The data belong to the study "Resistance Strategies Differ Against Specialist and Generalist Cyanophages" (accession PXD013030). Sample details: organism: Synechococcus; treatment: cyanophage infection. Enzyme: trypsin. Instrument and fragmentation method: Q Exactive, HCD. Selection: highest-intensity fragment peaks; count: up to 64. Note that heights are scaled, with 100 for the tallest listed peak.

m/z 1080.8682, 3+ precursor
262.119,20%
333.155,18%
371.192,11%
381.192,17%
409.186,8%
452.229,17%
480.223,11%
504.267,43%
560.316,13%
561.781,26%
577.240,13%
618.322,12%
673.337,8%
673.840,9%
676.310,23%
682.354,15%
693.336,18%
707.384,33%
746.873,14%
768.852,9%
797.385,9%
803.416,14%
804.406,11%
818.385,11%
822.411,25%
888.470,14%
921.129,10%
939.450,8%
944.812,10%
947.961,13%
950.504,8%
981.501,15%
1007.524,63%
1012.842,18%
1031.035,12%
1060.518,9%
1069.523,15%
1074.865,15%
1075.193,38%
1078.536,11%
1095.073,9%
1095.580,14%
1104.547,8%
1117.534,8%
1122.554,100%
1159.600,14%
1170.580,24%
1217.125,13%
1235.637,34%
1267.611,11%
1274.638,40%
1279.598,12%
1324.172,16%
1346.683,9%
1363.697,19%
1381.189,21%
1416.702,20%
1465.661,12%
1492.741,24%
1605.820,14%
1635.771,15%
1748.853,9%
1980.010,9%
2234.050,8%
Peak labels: 560.316: y6 | 707.384: y7 +F | 822.411: y8 +D | 950.504: y9 +K | 1007.524: y10 +G | 504.267: y10++ | 1122.554: y11 +N[Deamidated] | 561.781: y11++ | 1235.637: y12 +L | 618.322: y12++ | 1363.697: y13 +Q | 682.354: y13++ | 1492.741: y14 +E | 746.873: y14++ | 1605.820: y15 +I | 803.416: y15++ | 888.470: y17++ +AV | 981.501: y19++ +AD | 1031.035: y20++ +V | 1095.073: y21++ +K | 1159.600: y22++ +E | 1217.125: y23++ +D | 1274.638: y24++ +D | 1324.172: y25++ +V | 1381.189: y26++ +N | 1416.702: y27++ +A | 1012.842: y29+++ +GF | 262.119: b3 +GFG | 409.186: b4 +F | 480.223: b5 +A | 693.336: b7 +NV | 1279.598: b12 | 1465.661: b14 +AD | 768.852: b15++ +A | 1635.771: b16 +V | 818.385: b16++ | 1748.853: b17 +I | 939.450: b18++ +E | 2234.050: b21 +QLN[Deamidated] | 1117.534: b21++ | 1267.611: b24++ +GKD | 804.406: y8-H2O | 1104.547: y11-H2O | 1346.683: y13-NH3 | 673.840: y13-NH3++ | 577.240: b6-NH3 | 676.310: b7-NH3 | 381.192: a4 | 452.229: a5 | 1074.865: parent-H2O+++ | 1075.193: parent-NH3+++ | 333.155: FAN internal | 371.192: IEQ internal | 1095.580: y21++ iso1
Candidates, best first:
1. GFGFANVDDEKVADAVIEQLN[Deamidated]GKDFGGSALR	99%
Mods: deamidation on N21
Intensity explained: 90%
Backbone bonds with an ion: 23 of 30
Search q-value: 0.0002
Neutral mass: 3239.583 Da
Residues whose order the peaks leave open: G1-F2, A13-D14, G26-R31